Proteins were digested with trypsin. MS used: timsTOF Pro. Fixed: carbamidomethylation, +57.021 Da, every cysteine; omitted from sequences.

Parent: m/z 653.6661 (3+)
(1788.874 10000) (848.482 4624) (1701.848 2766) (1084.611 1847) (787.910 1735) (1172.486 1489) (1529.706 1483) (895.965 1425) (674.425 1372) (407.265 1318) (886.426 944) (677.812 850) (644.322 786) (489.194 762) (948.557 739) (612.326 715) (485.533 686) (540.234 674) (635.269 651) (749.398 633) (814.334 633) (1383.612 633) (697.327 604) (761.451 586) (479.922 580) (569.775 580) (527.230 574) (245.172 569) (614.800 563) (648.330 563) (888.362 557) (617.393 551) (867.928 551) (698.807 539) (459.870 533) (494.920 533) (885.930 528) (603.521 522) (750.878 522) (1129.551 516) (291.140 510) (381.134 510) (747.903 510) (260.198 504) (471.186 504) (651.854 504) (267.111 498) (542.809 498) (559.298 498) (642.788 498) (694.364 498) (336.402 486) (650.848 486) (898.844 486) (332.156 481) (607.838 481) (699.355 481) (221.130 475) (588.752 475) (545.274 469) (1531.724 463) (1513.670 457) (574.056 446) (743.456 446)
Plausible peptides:
1. AVSEGQSSEHVSSGPIFIK | 99%
Molecular formula: C85H135N23O30
Theoretical neutral mass: 1957.9745 Da
Mass error: +1.0 ppm
Share of listed intensity explained: 48%
Cleavages seen: 11 of 18
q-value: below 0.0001
Protein: Uncharacterized LOC116066419 (LOC116066419, A0A8D0CPY9)
Location: 888-906
Order taken from the database: A1-V2, E4-Q6, S8-E9, H10-V11, P15-I16, I18-K19
Marked peaks:
y2	260.198
int(EH)	267.111
y3	407.265
y10 2+	542.809
y5	617.393
y12 2+	650.848
y6	674.425
y13 2+	694.364
y7-H2O	743.456
y14-H2O 2+	749.398
y7	761.451
y8	848.482
y17-H2O 2+	885.930
y17-NH3 2+	886.426
y10	1084.611
y16	1701.848
y17	1788.874